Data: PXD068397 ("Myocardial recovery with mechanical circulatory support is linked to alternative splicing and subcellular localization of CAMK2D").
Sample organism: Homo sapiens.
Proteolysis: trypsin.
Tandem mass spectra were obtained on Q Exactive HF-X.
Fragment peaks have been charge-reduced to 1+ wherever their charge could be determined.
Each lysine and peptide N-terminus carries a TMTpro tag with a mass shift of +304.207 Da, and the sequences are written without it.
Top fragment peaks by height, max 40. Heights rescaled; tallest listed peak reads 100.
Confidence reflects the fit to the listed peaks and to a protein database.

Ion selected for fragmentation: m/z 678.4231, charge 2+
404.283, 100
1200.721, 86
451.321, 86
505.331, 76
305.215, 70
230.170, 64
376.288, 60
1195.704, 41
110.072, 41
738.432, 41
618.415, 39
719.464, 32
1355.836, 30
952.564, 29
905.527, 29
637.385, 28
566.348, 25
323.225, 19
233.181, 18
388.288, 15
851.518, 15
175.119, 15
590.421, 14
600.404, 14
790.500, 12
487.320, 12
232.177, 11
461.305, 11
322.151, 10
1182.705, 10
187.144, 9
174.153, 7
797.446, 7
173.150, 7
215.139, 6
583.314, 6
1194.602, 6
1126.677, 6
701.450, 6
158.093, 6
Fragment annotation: 451.321 [y1 +K] | 566.348 [y2 +D] | 637.385 [y3 +A] | 738.432 [y4 +T] | 851.518 [y5 +I] | 952.564 [y6 +T] | 404.283 [b1 +V] | 505.331 [b2 +T] | 618.415 [b3 +I] | 719.464 [b4 +T] | 790.500 [b5 +A] | 905.527 [b6 +D] | 487.320 [b2-H2O] | 600.404 [b3-H2O] | 701.450 [b4-H2O] | 376.288 [a1] | 590.421 [a3] | 1355.836 [parent] | 187.144 [int TI-CO] | 215.139 [int TI] | 305.215 [intact tag]
Rank 1: VTITADK
Assignment confidence: uncertain
Competing matches: VTLTADK (uncertain)
The I/L forms fit the peaks equally well.
Precursor neutral mass: 1354.832 Da